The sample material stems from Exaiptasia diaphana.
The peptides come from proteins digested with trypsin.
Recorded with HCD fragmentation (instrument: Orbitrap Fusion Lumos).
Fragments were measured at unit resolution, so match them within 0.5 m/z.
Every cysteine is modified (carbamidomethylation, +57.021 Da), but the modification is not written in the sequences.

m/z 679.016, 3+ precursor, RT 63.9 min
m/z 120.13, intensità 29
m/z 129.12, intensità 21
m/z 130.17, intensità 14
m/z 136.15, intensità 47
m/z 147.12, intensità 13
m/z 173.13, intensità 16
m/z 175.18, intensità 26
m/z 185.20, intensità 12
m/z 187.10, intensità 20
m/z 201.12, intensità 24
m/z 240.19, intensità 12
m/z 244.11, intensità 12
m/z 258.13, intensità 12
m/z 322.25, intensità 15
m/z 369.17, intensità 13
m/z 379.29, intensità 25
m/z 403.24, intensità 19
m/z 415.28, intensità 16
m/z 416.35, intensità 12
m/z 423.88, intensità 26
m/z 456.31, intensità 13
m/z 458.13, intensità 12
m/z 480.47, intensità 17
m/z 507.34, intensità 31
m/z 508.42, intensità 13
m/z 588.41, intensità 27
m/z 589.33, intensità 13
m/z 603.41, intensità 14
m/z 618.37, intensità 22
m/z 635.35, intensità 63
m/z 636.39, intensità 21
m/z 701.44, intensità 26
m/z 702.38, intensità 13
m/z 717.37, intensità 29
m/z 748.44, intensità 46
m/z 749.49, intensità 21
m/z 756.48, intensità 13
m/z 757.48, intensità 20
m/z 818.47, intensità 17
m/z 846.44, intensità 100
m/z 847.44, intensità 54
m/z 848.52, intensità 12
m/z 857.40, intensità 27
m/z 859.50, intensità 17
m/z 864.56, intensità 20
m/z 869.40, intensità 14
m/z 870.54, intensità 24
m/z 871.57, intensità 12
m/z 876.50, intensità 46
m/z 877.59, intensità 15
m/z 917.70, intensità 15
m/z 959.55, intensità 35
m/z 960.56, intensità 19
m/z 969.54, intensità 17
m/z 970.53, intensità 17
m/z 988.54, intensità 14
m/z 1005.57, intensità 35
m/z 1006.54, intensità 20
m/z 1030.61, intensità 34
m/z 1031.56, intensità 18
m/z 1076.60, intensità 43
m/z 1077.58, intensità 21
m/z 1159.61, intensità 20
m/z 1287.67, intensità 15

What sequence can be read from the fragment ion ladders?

The 3+ precursor ion, m/z 679.016, has neutral mass 2034.026 Da.

In the y series, reading runs from the C-terminus and begins at water plus a proton (19.018):
y1 175.18: +156.16 = R
y2 322.25: +147.07 = F
y3 379.29: +57.04 = G
y4 507.34: +128.05 = K/Q
y5 635.35: +128.01 = K/Q
y6 748.44: +113.09 = L/I
y7 876.50: +128.06 = K/Q
y8 1005.57: +129.07 = E
y9 1076.60: +71.03 = A
Whole peptide (MH+) minus the last y ion: 958.43 = an unassigned stretch

b ladder (N-terminus first), start = proton (1.007):
b 456.31: +455.30 = an unassigned stretch
b 603.41: +147.10 = F
b 846.44: +243.03 = a gap that fits D + K/Q, or E + N, or G + W, or R + S (order open)
b 959.55: +113.11 = L/I
b 1030.61: +71.06 = A
b 1159.61: +129.00 = E
b 1287.67: +128.06 = K/Q

These steps get as far as <455.30>F<243.03>LAE(K/Q)L(K/Q)(K/Q)GFR, leaving the gaps open. L = Leu or Ile.

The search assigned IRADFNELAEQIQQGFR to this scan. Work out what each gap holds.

455.30: IRAD, 455.249 by calculation
243.03: NE, 243.086 by calculation
Total: 2034.028 Da calculated, 2034.026 Da from the precursor.

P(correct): 99%
Ions assigned:
- imm(F), 120.13
- y1, 175.18
- y2, 322.25
- y3, 379.29
- b7 2+, 423.88
- b4, 456.31
- b8 2+, 480.47
- y4, 507.34
- y4 M+1, 508.42
- b5, 603.41
- y5-NH3, 618.37
- y5, 635.35
- y5 M+1, 636.39
- y6, 748.44
- y6 M+1, 749.49
- a7, 818.47
- b7, 846.44
- b7 M+1, 847.44
- b15 2+, 857.40
- y7-NH3, 859.50
- y7, 876.50
- y7 M+1, 877.59
- b8, 959.55
- b8 M+1, 960.56
- y8-NH3, 988.54
- y8, 1005.57
- y8 M+1, 1006.54
- b9, 1030.61
- b9 M+1, 1031.56
- y9, 1076.60
- y9 M+1, 1077.58
- b10, 1159.61
- b11, 1287.67